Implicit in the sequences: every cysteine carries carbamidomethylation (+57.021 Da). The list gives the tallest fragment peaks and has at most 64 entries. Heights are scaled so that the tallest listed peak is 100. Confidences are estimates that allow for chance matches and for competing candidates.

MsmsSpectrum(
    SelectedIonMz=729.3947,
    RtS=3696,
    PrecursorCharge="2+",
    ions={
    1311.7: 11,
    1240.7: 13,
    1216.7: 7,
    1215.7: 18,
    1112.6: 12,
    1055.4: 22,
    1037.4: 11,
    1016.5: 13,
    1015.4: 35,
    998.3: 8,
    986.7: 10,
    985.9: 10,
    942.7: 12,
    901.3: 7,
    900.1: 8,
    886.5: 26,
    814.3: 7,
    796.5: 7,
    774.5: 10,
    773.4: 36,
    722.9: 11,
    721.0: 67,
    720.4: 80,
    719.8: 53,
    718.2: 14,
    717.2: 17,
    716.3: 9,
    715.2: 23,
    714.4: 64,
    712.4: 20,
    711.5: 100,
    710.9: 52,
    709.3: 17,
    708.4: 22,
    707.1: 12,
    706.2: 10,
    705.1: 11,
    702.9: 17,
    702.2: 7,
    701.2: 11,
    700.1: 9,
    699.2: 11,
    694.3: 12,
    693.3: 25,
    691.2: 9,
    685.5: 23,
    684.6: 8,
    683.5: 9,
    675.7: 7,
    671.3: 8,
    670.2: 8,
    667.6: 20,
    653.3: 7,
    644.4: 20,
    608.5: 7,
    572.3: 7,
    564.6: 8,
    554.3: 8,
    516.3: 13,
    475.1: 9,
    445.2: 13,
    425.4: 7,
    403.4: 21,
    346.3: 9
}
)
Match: LETVEIEQLGQAK
P(correct): 0.99
Runners-up: none in contention
Modifications: none | Calculated mass: 1456.7773 Da | Precursor mass error: -1.7 ppm | Bonds covered: 10 of 12 | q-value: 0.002 | Residues the ladder does not order: L1-E2, T3-V4
Assignments: 346.3 -> y3; 403.4 -> y4; 425.4 -> b4-H2O; 516.3 -> y5; 554.3 -> b5-H2O; 572.3 -> b5; 608.5 -> y11(2+); 644.4 -> y6; 685.5 -> b6; 720.4 -> precursor-H2O(2+); 773.4 -> y7; 774.5 -> y7 iso1; 796.5 -> b7-H2O; 814.3 -> b7; 886.5 -> y8; 1015.4 -> y9; 1016.5 -> y9 iso1; 1055.4 -> b9; 1112.6 -> b10; 1215.7 -> y11; 1216.7 -> y11 iso1; 1240.7 -> b11; 1311.7 -> b12

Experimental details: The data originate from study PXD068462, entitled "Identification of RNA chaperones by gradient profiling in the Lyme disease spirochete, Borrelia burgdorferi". The sample was sourced from Borreliella burgdorferi. Recorded for this sample: run type: fraction series; strain: B31-5A4; material: cell lysate; medium: BSK-II medium; extract: glycerol gradient 10-40% fraction; fraction: fraction 7. Protein cleavage by trypsin. MS instrument: LTQ Orbitrap Velos | fragmentation: CID. Fragments were measured at unit resolution, so match them within 0.5 m/z.